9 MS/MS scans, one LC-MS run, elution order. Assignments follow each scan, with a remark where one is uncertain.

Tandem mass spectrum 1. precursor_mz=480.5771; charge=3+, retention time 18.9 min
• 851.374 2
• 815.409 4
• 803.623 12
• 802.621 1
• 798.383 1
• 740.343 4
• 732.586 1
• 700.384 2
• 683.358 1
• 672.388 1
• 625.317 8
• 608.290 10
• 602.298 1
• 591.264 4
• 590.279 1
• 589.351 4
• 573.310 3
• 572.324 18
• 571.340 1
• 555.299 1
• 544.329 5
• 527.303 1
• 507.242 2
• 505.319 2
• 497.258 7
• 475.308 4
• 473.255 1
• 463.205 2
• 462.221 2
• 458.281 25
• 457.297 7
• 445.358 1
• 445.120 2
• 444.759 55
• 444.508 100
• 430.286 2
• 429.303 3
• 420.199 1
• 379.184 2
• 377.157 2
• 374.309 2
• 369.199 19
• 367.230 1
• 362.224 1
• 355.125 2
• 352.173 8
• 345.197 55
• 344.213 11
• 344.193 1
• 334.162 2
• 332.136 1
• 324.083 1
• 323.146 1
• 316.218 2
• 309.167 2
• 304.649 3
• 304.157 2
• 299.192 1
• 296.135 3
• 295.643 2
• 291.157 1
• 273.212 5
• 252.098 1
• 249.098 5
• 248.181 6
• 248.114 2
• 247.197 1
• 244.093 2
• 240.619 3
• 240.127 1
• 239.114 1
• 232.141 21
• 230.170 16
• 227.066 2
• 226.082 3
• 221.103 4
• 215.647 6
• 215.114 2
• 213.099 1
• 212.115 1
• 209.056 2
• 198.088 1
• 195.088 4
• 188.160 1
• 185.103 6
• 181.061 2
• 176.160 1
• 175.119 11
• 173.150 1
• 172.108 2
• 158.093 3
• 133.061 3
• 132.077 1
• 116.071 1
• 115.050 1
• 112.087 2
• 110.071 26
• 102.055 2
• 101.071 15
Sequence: (+229.16)-N(+0.98)LNQDQQHGR
Confidence in the match: 0.70
Alternatives: (+229.16)-NLN(+0.98)QDQQHGR (0.25)
Same sequence; the site is what is uncertain.
Marked peaks, assuming the first:
mz,ion
175.119,y1 +R
232.141,y2 +G
369.199,y3 +H
185.103,y3(2+)
497.258,y4 +Q
625.317,y5 +Q
740.343,y6 +D
345.197,b1 +(+229.16)-N(+0.98)
458.281,b2 +L
572.324,b3 +N
700.384,b4 +Q
815.409,b5 +D
158.093,y1-NH3
215.114,y2-NH3
352.173,y3-NH3
240.619,y4-NH3(2+)
608.290,y5-NH3
304.649,y5-NH3(2+)
851.374,y7-NH3
555.299,b3-NH3
683.358,b4-NH3
798.383,b5-NH3
430.286,a2
544.329,a3
672.388,a4
195.088,int HG
244.093,int QD
323.146,int QHG
101.071,Imm-Q
110.071,Imm-H
112.087,Imm-R-NH3
230.170,whole tag

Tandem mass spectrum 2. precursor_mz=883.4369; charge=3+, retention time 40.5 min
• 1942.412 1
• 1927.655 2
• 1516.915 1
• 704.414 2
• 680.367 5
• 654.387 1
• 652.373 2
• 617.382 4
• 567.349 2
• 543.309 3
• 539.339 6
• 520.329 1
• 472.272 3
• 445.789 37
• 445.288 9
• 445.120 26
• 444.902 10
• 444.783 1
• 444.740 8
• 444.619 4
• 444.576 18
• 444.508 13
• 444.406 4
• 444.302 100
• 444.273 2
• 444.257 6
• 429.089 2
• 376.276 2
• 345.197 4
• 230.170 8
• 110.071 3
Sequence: (+229.16)-GGQAHHGTQNPSQDQGNSPSGK(+229.16) as its M+1 isotope
Confidence in the match: 0.85
Share of listed intensity explained: 13% | Residues whose order the peaks leave open: G1-Q3, H6-N17, S20-G21
Marked peaks:
mz,ion
376.276,y1 +K(+229.16)
520.329,y3 +SG
617.382,y4 +P
704.414,y5 +S
472.272,b3 +(+229.16)-GGQ
543.309,b4 +A
680.367,b5 +H
444.273,a3
652.373,a5
110.071,Imm-H
230.170,whole tag

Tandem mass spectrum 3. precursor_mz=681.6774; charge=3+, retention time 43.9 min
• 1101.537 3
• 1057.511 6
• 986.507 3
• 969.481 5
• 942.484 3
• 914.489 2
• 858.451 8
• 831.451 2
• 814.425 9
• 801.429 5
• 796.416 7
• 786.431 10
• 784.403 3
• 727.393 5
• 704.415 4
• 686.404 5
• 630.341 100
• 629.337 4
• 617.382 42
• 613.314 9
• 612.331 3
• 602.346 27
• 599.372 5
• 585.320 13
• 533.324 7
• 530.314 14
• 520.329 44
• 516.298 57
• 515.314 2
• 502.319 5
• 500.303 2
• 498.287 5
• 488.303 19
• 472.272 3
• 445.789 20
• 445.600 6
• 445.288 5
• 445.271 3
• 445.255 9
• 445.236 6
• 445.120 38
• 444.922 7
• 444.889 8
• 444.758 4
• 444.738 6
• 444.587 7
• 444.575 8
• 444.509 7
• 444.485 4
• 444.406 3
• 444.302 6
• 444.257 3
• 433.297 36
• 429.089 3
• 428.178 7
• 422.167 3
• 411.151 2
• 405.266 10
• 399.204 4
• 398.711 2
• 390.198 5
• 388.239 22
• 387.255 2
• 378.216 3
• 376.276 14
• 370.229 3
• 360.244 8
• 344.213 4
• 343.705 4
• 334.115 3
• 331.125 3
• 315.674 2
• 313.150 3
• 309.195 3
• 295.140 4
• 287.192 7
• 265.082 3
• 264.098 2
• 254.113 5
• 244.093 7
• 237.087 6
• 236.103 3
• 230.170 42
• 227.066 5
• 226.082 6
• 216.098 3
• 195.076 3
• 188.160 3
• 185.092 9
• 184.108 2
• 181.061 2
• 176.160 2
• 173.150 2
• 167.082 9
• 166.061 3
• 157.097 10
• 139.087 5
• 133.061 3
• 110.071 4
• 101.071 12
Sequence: (+229.16)-GTQNPSQDQGN(-17.03)SPSGK(+229.16)
Confidence in the match: 0.75
Marked peaks:
mz,ion
376.276,y1 +K(+229.16)
433.297,y2 +G
520.329,y3 +S
617.382,y4 +P
309.195,y4(2+)
704.415,y5 +S
801.429,y6 +N(-17.03)
858.451,y7 +G
986.507,y8 +Q
1101.537,y9 +D
287.192,b1 +(+229.16)-G
388.239,b2 +T
516.298,b3 +Q
630.341,b4 +N
727.393,b5 +P
814.425,b6 +S
942.484,b7 +Q
1057.511,b8 +D
502.319,y3-H2O
599.372,y4-H2O
686.404,y5-H2O
343.705,y5-H2O(2+)
784.403,y6-NH3
969.481,y8-NH3
370.229,b2-H2O
498.287,b3-H2O
612.331,b4-H2O
613.314,b4-NH3
796.416,b6-H2O
360.244,a2
488.303,a3
602.346,a4
786.431,a6
914.489,a7
157.097,int PS-CO
167.082,int PS-H2O
185.092,int PS
216.098,int SQ
244.093,int QD
295.140,int PSQ-H2O
313.150,int PSQ
331.125,int SQD
428.178,int PSQD
101.071,Imm-Q
230.170,whole tag

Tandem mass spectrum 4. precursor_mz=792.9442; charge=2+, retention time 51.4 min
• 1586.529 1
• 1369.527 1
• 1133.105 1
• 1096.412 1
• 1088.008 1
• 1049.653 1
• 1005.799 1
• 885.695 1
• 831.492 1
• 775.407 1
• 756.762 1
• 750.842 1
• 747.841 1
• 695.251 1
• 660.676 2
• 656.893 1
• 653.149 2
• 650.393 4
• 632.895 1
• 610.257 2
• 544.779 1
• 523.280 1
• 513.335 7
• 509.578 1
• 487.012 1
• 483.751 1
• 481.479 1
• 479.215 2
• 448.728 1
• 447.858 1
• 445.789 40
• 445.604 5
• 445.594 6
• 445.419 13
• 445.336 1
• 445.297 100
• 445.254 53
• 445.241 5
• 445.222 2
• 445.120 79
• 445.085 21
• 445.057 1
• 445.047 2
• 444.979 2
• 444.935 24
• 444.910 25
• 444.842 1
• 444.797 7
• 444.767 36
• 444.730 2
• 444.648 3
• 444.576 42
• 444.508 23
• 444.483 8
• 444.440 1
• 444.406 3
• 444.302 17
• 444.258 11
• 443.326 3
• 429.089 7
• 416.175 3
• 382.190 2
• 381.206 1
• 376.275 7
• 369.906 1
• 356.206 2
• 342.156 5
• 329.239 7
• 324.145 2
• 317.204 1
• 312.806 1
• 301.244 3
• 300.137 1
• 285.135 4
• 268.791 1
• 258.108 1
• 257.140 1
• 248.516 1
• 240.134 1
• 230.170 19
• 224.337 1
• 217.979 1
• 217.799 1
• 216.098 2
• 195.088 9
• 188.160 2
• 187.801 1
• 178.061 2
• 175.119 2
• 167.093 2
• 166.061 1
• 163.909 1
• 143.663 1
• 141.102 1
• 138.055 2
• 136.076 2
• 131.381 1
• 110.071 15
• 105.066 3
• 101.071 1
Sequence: GHFHMIVIHHK(+229.16)
Confidence in the match: 0.70
Marked peaks:
mz,ion
376.275,y1 +K(+229.16)
513.335,y2 +H
650.393,y3 +H
195.088,b2 +GH
342.156,b3 +F
479.215,b4 +H
610.257,b5 +M
324.145,b3-H2O
167.093,a2
110.071,Imm-H
230.170,whole tag

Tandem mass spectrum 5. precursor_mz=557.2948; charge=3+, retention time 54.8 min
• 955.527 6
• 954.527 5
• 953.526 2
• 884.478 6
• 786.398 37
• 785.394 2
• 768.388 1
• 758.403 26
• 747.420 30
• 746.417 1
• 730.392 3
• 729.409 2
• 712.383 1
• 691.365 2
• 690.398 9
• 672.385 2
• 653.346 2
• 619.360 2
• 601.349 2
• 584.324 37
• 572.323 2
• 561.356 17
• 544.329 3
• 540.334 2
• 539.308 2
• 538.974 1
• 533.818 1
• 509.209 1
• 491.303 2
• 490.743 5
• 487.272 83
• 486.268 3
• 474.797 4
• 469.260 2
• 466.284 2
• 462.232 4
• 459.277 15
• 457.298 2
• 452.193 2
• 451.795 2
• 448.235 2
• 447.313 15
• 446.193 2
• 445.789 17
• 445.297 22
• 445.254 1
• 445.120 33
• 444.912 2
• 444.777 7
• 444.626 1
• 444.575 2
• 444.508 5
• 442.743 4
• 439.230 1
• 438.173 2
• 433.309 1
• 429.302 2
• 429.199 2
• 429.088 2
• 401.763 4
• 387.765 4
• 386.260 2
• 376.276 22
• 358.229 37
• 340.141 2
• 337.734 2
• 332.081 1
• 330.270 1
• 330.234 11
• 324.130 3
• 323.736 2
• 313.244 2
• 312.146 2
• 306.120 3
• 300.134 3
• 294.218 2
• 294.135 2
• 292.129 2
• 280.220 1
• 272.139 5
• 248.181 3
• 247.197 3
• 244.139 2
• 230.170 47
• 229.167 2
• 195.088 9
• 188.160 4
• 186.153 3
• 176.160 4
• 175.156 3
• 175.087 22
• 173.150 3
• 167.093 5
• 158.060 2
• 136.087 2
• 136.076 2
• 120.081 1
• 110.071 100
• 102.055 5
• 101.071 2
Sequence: (+229.16)-QEPW(+15.99)HGENAK(+229.16)
Confidence in the match: 0.75
Marked peaks:
mz,ion
376.276,y1 +K(+229.16)
447.313,y2 +A
561.356,y3 +N
690.398,y4 +E
747.420,y5 +G
884.478,y6 +H
442.743,y6(2+)
358.229,b1 +(+229.16)-Q
487.272,b2 +E
584.324,b3 +P
786.398,b4 +W(+15.99)
462.232,b5(2+) +H
490.743,b6(2+) +G
429.302,y2-H2O
544.329,y3-NH3
672.385,y4-H2O
729.409,y5-H2O
730.392,y5-NH3
469.260,b2-H2O
768.388,b4-H2O
330.234,a1
459.277,a2
758.403,a4
167.093,int HG-CO
195.088,int HG
272.139,int PW(+15.99)-CO
300.134,int PW(+15.99)
306.120,int HGE-H2O
312.146,int W(+15.99)H-CO
324.130,int HGE
340.141,int W(+15.99)H
438.173,int HGEN
101.071,Imm-Q
102.055,Imm-E
110.071,Imm-H
230.170,whole tag

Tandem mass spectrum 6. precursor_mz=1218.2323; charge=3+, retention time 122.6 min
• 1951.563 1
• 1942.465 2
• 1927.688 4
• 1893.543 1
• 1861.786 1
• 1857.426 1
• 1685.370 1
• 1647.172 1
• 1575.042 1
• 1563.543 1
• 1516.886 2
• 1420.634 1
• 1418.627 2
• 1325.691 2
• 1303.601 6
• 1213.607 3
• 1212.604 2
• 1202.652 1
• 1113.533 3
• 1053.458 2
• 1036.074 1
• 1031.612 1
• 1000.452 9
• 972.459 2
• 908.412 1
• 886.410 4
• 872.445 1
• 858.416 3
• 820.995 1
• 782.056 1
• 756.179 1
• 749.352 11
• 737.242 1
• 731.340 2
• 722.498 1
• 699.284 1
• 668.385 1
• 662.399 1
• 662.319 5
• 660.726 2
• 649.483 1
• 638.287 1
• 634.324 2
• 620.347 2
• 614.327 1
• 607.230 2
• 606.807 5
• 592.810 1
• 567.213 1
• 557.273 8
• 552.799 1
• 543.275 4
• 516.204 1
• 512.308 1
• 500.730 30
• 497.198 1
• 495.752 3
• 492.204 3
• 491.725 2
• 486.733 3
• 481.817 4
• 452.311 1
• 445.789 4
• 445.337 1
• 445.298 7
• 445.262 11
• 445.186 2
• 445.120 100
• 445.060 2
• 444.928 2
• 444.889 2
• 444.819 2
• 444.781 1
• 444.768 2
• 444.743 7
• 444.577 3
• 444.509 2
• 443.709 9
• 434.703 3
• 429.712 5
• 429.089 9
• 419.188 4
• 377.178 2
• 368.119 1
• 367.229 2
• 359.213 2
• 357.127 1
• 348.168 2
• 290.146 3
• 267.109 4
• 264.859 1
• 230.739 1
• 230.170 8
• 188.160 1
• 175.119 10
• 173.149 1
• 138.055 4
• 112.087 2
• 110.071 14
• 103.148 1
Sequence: (+229.16)-ESSESHNIVITEHEVAQDDHLTQQYNEDR
Confidence in the match: 0.99
Share of listed intensity explained: 39% | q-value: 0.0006 | Residues whose order the peaks leave open: S2-E4, T11-D18, H20-L21, T22-N26
Marked peaks:
mz,ion
175.119,y1 +R
290.146,y2 +D
419.188,y3 +E
1053.458,y8
1303.601,y10 +HL
1418.627,y11 +D
359.213,b1 +(+229.16)-E
662.319,b4 +SSE
749.352,b5 +S
886.410,b6 +H
443.709,b6(2+)
1000.452,b7 +N
500.730,b7(2+)
1113.533,b8 +I
557.273,b8(2+)
1212.604,b9 +V
606.807,b9(2+)
1325.691,b10 +I
516.204,y4-NH3
731.340,b5-H2O
434.703,b6-H2O(2+)
491.725,b7-H2O(2+)
634.324,a4
858.416,a6
972.459,a7
368.119,int DDH
497.198,int TEHE
110.071,Imm-H
112.087,Imm-R-NH3
230.170,whole tag
1213.607,b9+i

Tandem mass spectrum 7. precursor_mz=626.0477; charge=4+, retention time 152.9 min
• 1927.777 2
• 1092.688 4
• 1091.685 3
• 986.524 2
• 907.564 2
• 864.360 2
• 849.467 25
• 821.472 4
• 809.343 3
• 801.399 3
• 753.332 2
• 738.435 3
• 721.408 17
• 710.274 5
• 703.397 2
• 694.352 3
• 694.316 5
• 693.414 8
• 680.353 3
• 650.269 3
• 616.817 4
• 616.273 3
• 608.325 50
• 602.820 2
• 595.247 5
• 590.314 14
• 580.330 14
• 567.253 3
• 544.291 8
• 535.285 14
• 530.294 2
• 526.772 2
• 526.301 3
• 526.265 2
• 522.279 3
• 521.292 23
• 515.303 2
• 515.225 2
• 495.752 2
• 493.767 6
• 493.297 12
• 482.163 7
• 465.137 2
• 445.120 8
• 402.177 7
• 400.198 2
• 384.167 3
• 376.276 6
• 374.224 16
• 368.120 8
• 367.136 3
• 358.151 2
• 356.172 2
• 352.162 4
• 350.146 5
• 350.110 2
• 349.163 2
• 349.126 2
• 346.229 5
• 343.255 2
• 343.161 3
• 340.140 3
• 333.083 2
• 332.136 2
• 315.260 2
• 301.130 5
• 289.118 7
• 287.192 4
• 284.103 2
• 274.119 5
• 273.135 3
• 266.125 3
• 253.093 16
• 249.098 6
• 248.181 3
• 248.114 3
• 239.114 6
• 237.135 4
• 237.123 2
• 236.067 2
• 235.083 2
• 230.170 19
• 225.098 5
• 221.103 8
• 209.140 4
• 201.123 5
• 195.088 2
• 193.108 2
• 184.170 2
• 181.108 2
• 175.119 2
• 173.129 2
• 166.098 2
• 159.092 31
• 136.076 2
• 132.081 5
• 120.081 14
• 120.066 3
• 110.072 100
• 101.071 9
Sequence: (+229.16)-GSFSIQHTYHVDINDHDWT
Confidence in the match: 0.99
Share of listed intensity explained: 76% | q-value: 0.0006 | Residues whose order the peaks leave open: Y9-H10, V11-D12, I13-W18
Marked peaks:
mz,ion
120.066,y1 +T
287.192,b1 +(+229.16)-G
374.224,b2 +S
521.292,b3 +F
608.325,b4 +S
721.408,b5 +I
849.467,b6 +Q
986.524,b7 +H
493.767,b7(2+)
544.291,b8(2+) +T
694.352,b10(2+) +YH
801.399,b12(2+) +VD
590.314,b4-H2O
703.397,b5-H2O
535.285,b8-H2O(2+)
616.817,b9-H2O(2+)
346.229,a2
493.297,a3
580.330,a4
693.414,a5
821.472,a6
173.129,int SI-CO
201.123,int SI
209.140,int HV-CO
221.103,int HT-H2O
225.098,int DH-CO
237.135,int HV
239.114,int HT
253.093,int DH
266.125,int QH
273.135,int YH-CO
301.130,int YH
343.161,int DIN
352.162,int HVD
367.136,int NDH
368.120,int DHD
384.167,int HTY-H2O
400.198,int YHV
402.177,int HTY
482.163,int NDHD
515.225,int YHVD
101.071,Imm-Q
110.072,Imm-H
120.081,Imm-F
136.076,Imm-Y
159.092,Imm-W
230.170,whole tag

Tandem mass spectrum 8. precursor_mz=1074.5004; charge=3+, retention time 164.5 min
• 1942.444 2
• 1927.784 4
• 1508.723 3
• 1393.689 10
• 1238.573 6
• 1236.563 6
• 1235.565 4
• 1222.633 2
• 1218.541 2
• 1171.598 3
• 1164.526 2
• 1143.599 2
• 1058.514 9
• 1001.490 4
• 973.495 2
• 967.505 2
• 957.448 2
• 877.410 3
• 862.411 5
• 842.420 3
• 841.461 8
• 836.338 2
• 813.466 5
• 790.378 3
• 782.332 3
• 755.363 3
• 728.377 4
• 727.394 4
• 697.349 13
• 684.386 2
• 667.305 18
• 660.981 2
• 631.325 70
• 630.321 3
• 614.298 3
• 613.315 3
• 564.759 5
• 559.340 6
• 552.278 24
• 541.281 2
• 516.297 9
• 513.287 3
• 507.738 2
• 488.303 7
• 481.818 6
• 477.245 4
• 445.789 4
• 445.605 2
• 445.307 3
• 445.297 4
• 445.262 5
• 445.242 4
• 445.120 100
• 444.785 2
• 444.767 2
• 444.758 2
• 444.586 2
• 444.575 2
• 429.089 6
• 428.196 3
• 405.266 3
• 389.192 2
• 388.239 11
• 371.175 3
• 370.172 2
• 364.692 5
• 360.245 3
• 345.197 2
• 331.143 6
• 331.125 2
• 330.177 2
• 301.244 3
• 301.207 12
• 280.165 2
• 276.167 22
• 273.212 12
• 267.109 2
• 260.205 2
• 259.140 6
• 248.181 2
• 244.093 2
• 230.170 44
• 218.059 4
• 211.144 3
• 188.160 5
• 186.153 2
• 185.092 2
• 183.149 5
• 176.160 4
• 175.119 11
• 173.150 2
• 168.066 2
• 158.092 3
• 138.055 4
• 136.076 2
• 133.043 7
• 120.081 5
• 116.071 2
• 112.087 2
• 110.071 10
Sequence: (+229.16)-ASQDPLC(+57.02)GLC(+57.02)GNFNGNM(+15.99)K(+229.16)DDFETR as its M+1 isotope
Confidence in the match: 0.95
Share of listed intensity explained: 52% | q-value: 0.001 | Residues whose order the peaks leave open: C10-K18, F21-E22
Marked peaks:
mz,ion
175.119,y1 +R
276.167,y2 +T
552.278,y4 +FE
667.305,y5 +D
782.332,y6 +D
301.207,b1 +(+229.16)-A
388.239,b2 +S
516.297,b3 +Q
631.325,b4 +D
728.377,b5 +P
841.461,b6 +L
1001.490,b7 +C(+57.02)
1058.514,b8 +G
1171.598,b9 +L
158.092,y1-NH3
259.140,y2-NH3
1222.633,y8-CH4SO
1393.689,y10-CH4SO
613.315,b4-H2O
614.298,b4-NH3
273.212,a1
360.245,a2
488.303,a3
813.466,a6
973.495,a7
1143.599,a9
331.125,int SQD
331.143,int LC(+57.02)G
371.175,int PLC(+57.02)
428.196,int PLC(+57.02)G
541.281,int PLC(+57.02)GL
112.087,Imm-R-NH3
120.081,Imm-F
133.043,Imm-C(cam)
230.170,whole tag

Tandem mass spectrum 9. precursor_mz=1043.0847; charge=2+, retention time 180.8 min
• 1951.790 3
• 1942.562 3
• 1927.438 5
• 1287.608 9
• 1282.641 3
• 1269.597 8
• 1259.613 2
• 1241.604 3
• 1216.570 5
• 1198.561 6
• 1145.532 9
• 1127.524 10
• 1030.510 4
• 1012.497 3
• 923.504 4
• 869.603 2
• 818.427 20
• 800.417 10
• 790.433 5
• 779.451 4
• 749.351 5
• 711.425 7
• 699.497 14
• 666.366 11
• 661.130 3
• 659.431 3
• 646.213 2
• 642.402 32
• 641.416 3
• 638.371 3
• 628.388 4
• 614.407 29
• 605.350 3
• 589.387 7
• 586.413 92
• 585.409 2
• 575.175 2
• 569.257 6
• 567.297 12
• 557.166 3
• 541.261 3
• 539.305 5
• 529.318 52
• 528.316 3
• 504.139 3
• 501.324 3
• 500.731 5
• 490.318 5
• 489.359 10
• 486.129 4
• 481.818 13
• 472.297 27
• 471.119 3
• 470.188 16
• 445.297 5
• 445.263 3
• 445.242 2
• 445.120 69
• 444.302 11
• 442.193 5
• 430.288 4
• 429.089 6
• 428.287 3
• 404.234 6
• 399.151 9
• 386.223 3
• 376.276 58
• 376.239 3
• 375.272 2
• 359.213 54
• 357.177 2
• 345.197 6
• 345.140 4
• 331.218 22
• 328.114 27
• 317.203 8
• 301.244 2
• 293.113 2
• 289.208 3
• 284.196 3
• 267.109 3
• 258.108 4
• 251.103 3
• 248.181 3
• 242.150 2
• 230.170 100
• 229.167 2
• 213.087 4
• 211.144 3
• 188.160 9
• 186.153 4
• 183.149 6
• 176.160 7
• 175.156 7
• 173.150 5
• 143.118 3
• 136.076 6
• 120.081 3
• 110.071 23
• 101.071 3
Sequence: (+229.16)-ELGIC(+57.02)P(+15.99)DDAAVIPIK(+229.16)
Confidence in the match: 0.60
Marked peaks:
mz,ion
376.276,y1 +K(+229.16)
489.359,y2 +I
586.413,y3 +P
699.497,y4 +I
869.603,y6 +AV
359.213,b1 +(+229.16)-E
472.297,b2 +L
529.318,b3 +G
642.402,b4 +I
1030.510,b7 +C(+57.02)P(+15.99)D
1145.532,b8 +D
1216.570,b9 +A
1287.608,b10 +A
1012.497,b7-H2O
1127.524,b8-H2O
1198.561,b9-H2O
1269.597,b10-H2O
331.218,a1
444.302,a2
501.324,a3
614.407,a4
1259.613,a10
183.149,int IP-CO
211.144,int IP
242.150,int AAV
258.108,int DAA
284.196,int LGI
357.177,int DAAV
504.139,int C(+57.02)P(+15.99)DD
230.170,whole tag

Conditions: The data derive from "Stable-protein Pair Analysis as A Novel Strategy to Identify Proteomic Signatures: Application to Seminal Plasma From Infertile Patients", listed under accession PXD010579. The sample was prepared from Homo sapiens. The sample: material: seminal plasma. Peptides were produced with trypsin as the protease. Acquisition details: instrument LTQ Orbitrap Velos, fragmentation HCD.